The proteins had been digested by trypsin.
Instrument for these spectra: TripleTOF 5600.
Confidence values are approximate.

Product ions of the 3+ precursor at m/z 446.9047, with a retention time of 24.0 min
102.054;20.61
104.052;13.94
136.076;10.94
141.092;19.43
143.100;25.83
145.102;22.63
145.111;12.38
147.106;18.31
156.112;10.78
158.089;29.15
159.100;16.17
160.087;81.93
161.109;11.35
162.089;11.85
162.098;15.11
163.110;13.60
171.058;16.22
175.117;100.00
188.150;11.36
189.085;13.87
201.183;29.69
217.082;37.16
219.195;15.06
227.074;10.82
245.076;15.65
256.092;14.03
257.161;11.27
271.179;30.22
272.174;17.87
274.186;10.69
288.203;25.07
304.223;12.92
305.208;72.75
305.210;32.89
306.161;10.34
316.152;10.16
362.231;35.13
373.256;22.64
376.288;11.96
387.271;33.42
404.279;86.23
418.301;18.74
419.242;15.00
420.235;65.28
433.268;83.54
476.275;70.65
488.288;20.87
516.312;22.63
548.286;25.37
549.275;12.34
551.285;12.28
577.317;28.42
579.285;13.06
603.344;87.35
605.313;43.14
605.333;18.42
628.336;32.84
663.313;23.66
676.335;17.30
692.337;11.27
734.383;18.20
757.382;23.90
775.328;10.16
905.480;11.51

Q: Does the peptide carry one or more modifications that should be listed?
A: Yes. To report: an iTRAQ 8-plex tag on the N-terminus.

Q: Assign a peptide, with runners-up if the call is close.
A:
1) [iTRAQ8plex]-GNEMSEVLR	near certain

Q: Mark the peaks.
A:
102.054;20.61 imm. E
104.052;13.94 imm. M
136.076;10.94 none
141.092;19.43 none
143.100;25.83 none
145.102;22.63 none
145.111;12.38 none
147.106;18.31 none
156.112;10.78 none
158.089;29.15 y1-NH3
159.100;16.17 none
160.087;81.93 none
161.109;11.35 none
162.089;11.85 none
162.098;15.11 none
163.110;13.60 none
171.058;16.22 none
175.117;100.00 y1
188.150;11.36 none
189.085;13.87 none
201.183;29.69 none
217.082;37.16 none
219.195;15.06 none
227.074;10.82 none
245.076;15.65 none
256.092;14.03 none
257.161;11.27 none
271.179;30.22 y2-NH3
272.174;17.87 none
274.186;10.69 none
288.203;25.07 y2
304.223;12.92 none
305.208;72.75 none
305.210;32.89 whole tag
306.161;10.34 none
316.152;10.16 none
362.231;35.13 b1
373.256;22.64 none
376.288;11.96 none
387.271;33.42 y3
404.279;86.23 none
418.301;18.74 none
419.242;15.00 none
420.235;65.28 none
433.268;83.54 none
476.275;70.65 b2
488.288;20.87 none
516.312;22.63 y4
548.286;25.37 none
549.275;12.34 none
551.285;12.28 none
577.317;28.42 a3
579.285;13.06 none
603.344;87.35 y5
605.313;43.14 b3
605.333;18.42 none
628.336;32.84 none
663.313;23.66 none
676.335;17.30 none
692.337;11.27 none
734.383;18.20 y6
757.382;23.90 none
775.328;10.16 none
905.480;11.51 none

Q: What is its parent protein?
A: V-type proton ATPase catalytic subunit A (Atp6v1a, P50516), residues 281 to 289.

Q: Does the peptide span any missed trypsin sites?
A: No missed sites.

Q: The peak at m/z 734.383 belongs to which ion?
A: The ion at m/z 734.383 is y6, corresponding to the last 6 residues (MSEVLR), charge 1+.

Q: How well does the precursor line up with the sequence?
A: +0.5 ppm, based on a calculated m/z of 446.9045.